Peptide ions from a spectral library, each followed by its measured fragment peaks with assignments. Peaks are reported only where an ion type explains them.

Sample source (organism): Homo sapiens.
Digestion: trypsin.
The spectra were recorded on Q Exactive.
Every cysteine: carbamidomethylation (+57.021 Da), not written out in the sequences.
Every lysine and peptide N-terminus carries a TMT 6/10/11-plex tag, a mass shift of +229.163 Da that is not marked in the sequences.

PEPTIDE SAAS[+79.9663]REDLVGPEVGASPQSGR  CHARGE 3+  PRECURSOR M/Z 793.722
112.087	97	immonium R-NH3
155.081	142	int GP
158.092	118	y1-NH3
175.119	223	y1
198.123	63	int PQ-CO
199.107	99	int PE-CO
226.118	231	int PQ
227.102	223	int PE
230.170	743	tag ion
232.140	65	y2
256.128	52	int ASP
284.123	158	int GPE
289.207	64	a1
313.150	84	int SPQ
317.201	147	b1
319.172	61	y3
342.703	92	b5-H3PO4++
370.171	48	int PQSG
388.239	122	b2
407.224	56	b6-H3PO4++
459.275	100	b3
464.737	999	b7-H3PO4++
521.279	163	b8-H3PO4++
527.255	166	y5-NH3
528.298	56	b4-H3PO4
544.283	207	y5
570.813	134	b9-H3PO4++
599.325	117	b10-H3PO4++
631.314	147	y6
702.352	107	y7
712.371	296	b12-H3PO4++
759.372	492	y8
761.061	238	p-H3PO4+++
761.909	50	b13-H3PO4++
790.416	117	b14-H3PO4++
790.916	139	b14-H3PO4++ iso1
825.933	83	b15-H3PO4++
858.438	278	y9
869.451	70	b16-H3PO4++
869.952	92	b16-H3PO4++ iso1
928.466	143	b7-H3PO4
969.473	68	y10-H2O
987.485	85	y10
1084.535	170	y11
1141.554	335	y12
1240.628	110	y13
1353.709	167	y14
Match confidence: 0.98

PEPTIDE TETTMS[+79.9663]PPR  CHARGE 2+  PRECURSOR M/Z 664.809
112.087	81	immonium R-NH3
157.108	24	y1-H2O
158.092	80	y1-NH3
175.119	559	y1
195.112	38	int PP
230.170	631	tag ion
254.161	27	y2-H2O
255.144	151	y2-NH3
272.170	131	y2
303.222	139	a1
331.217	190	b1
351.213	102	y3-H2O
352.197	163	y3-NH3
369.223	631	y3
432.264	103	a2
438.244	62	y4-H3PO4
460.259	335	b2
533.312	57	a3
543.295	127	b3-H2O
561.306	340	b3
569.285	66	y5-H3PO4
615.819	999	p-H3PO4++
634.360	135	a4
644.345	220	b4-H2O
662.353	539	b4
670.331	68	y6-H3PO4
765.398	60	a5
771.378	162	y7-H3PO4
775.385	47	b5-H2O
793.393	114	b5
862.415	309	b6-H3PO4
900.421	123	y8-H3PO4
Match confidence: 0.99

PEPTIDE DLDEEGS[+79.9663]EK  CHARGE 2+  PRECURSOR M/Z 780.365
230.170	999	tag ion
345.196	554	b1
376.274	314	y1
430.285	83	a2
458.279	115	b2
487.306	26	y2-H2O
505.317	113	y2
555.292	17	b3-H2O
573.306	687	b3
574.342	59	y3-H3PO4
631.359	210	y4-H3PO4
674.354	113	a4
702.348	232	b4
731.375	532	p-H3PO4++
760.400	82	y5-H3PO4
803.398	93	a5
813.374	16	b5-H2O
831.391	196	b5
888.409	67	b6
889.444	170	y6-H3PO4
957.430	92	b7-H3PO4
1004.468	83	y7-H3PO4
1086.473	89	b8-H3PO4
1117.558	93	y8-H3PO4
Match confidence: 0.99